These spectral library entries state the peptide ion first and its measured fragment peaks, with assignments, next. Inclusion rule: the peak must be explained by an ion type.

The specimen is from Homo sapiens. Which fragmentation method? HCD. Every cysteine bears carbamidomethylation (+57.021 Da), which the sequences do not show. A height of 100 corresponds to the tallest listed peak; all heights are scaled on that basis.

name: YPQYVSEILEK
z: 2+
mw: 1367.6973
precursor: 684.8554
peaks:
  101.072: 34  # imm. Q
  102.056: 13  # imm. E
  129.102: 42  # y1-H2O+
  130.086: 31  # y1-NH3+
  136.076: 100  # imm. Y
  147.113: 43  # y1+
  198.124: 22  # int PQ-CO
  217.082: 18  # int SE
  226.119: 80  # int PQ
  233.128: 33  # a2+
  258.145: 36  # y2-H2O+
  261.124: 24  # b2+
  276.155: 29  # y2+
  330.165: 19  # int SEI
  389.182: 48  # b3+
  389.240: 37  # y3+
  479.216: 12  # int YVSE
  488.249: 14  # int PQYV
  502.325: 23  # y4+
  594.810: 11  # y10-NH3++
  603.324: 11  # y10++
  718.400: 39  # y6+
  817.466: 24  # y7+
  980.529: 50  # y8+
  1091.566: 21  # y9-NH3+
  1108.587: 16  # y9+
Estimated confidence: firm

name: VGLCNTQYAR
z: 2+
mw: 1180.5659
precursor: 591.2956
peaks:
  129.103: 31  # a2+
  133.044: 50  # imm. C(cam)
  136.077: 12  # imm. Y
  143.119: 29  # int GL-CO
  157.098: 25  # b2+
  171.114: 13  # int GL
  175.120: 40  # y1+
  246.158: 26  # y2+
  270.183: 20  # b3+
  274.123: 16  # int LC
  275.083: 13  # int CN
  331.145: 23  # int GLC
  409.222: 37  # y3+
  447.701: 12  # y7-H2O++
  448.196: 23  # y7-NH3++
  456.706: 24  # y7++
  537.282: 31  # y4+
  638.330: 47  # y5+
  735.352: 15  # y6-NH3+
  752.374: 92  # y6+
  895.378: 17  # y7-NH3+
  912.404: 100  # y7+
  1082.511: 36  # y9+
Estimated confidence: firm

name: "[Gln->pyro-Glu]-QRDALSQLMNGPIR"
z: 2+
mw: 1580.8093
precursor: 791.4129
peaks:
  104.054: 22  # imm. M
  112.087: 19  # imm. R-NH3
  175.119: 100  # y1+
  268.141: 42  # b2+
  366.141: 73  # b3-NH3+
  368.229: 23  # y3-NH3+
  383.168: 44  # b3+
  425.249: 31  # y4-NH3+
  437.178: 61  # b4-NH3+
  442.277: 46  # y4+
  539.290: 23  # y5-NH3+
  556.321: 22  # y5+
  567.289: 20  # b5+
  687.362: 33  # y6+
  782.391: 37  # b7+
  782.902: 40  # precursor-NH3++
  800.442: 35  # y7+
  895.467: 31  # b8+
  928.506: 21  # y8+
  998.516: 19  # y9-NH3+
  1015.538: 55  # y9+
  1026.498: 16  # b9+
  1140.564: 20  # b10+
  1197.554: 18  # b11+
  1199.674: 21  # y11+
  1314.678: 18  # y12+
Estimated confidence: firm